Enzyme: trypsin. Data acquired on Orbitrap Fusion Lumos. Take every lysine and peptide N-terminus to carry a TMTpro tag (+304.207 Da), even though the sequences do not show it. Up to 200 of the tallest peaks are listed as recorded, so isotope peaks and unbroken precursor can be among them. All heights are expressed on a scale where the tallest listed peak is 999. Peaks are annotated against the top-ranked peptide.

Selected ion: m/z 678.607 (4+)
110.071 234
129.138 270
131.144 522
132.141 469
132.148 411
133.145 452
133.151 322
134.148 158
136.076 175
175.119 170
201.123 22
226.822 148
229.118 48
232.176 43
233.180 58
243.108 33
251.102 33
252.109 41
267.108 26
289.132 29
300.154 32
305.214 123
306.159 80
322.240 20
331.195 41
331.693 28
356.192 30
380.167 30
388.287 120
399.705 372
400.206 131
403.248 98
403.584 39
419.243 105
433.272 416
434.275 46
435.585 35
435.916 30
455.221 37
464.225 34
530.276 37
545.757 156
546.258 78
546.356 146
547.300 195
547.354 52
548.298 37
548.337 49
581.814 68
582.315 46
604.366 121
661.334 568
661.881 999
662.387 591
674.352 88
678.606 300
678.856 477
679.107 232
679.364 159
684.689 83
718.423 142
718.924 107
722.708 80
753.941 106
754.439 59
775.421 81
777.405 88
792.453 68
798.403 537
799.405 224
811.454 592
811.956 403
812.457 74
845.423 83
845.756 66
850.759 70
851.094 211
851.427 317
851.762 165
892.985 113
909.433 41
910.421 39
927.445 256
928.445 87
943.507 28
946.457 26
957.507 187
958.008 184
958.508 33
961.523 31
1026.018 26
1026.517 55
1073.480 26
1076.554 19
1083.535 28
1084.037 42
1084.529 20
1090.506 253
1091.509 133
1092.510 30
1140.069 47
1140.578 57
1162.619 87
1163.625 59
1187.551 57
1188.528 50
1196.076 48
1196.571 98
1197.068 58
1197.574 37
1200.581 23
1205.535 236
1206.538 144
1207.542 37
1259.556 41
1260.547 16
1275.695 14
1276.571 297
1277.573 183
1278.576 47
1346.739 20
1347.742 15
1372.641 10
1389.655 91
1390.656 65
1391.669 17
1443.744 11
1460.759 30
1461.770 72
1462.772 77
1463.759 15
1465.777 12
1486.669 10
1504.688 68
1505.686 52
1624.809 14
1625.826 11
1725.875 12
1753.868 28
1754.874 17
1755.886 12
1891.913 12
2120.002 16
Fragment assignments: {"175.119": "y(1)", "306.159": "y(2)", "419.243": "y(3)", "547.300": "y(4)", "798.403": "y(6)", "399.705": "y(6)(2+)", "927.445": "y(7)", "464.225": "y(7)(2+)", "1090.506": "y(8)", "545.757": "y(8)(2+)", "1205.535": "y(9)", "1276.571": "y(10)", "1389.655": "y(11)", "1504.688": "y(12)", "1083.535": "y(15)(2+)", "1140.069": "y(16)(2+)", "433.272": "b(1)", "546.356": "b(2)", "775.421": "b(4)", "604.366": "b(5)(2+)", "661.881": "b(6)(2+)", "718.423": "b(7)(2+)", "753.941": "b(8)(2+)", "811.454": "b(9)(2+)", "892.985": "b(10)(2+)", "957.507": "b(11)(2+)", "289.132": "y(2)-NH3", "530.276": "y(4)-NH3", "909.433": "y(7)-H2O", "910.421": "y(7)-NH3", "455.221": "y(7)-H2O(2+)", "1073.480": "y(8)-NH3", "1259.556": "y(10)-NH3", "1372.641": "y(11)-NH3", "1486.669": "y(12)-H2O", "674.352": "p-NH3(4+)", "678.606": "p(4+)", "201.123": "int LD-CO", "229.118": "int LD", "243.108": "int NQ", "252.109": "int HN", "267.108": "int EH", "300.154": "int DIA", "356.192": "int NQL", "380.167": "int HNQ", "547.354": "int NK", "548.337": "int KD", "777.405": "int DNKD", "110.071": "immonium H", "136.076": "immonium Y", "305.214": "whole tag", "129.138": "reporter", "131.144": "reporter", "132.141": "reporter", "132.148": "reporter", "133.145": "reporter", "133.151": "reporter", "134.148": "reporter", "400.206": "y(6)(2+) isotope", "434.275": "b(1) isotope", "546.258": "y(8)(2+) isotope", "548.298": "y(4) isotope", "662.387": "b(6)(2+) isotope", "678.856": "p(4+) isotope", "679.107": "p(4+) 2nd isotope", "718.924": "b(7)(2+) isotope", "754.439": "b(8)(2+) isotope", "799.405": "y(6) isotope", "811.956": "b(9)(2+) isotope", "812.457": "b(9)(2+) 2nd isotope", "928.445": "y(7) isotope", "958.008": "b(11)(2+) isotope", "958.508": "b(11)(2+) 2nd isotope", "1084.037": "y(15)(2+) isotope", "1084.529": "y(15)(2+) 2nd isotope", "1091.509": "y(8) isotope", "1092.510": "y(8) 2nd isotope", "1140.578": "y(16)(2+) isotope", "1206.538": "y(9) isotope", "1207.542": "y(9) 2nd isotope", "1277.573": "y(10) isotope", "1278.576": "y(10) 2nd isotope", "1390.656": "y(11) isotope", "1391.669": "y(11) 2nd isotope", "1505.686": "y(12) isotope"}
Assignment: QLDNKDIADYEHNQLMR
Chance of being right: 0.99
PTMs: only the fixed ones; Monoisotopic mass: 2710.3994 Da; Share of listed intensity explained: 78%; Residues the ladder does not order: D3-N4, H12-N13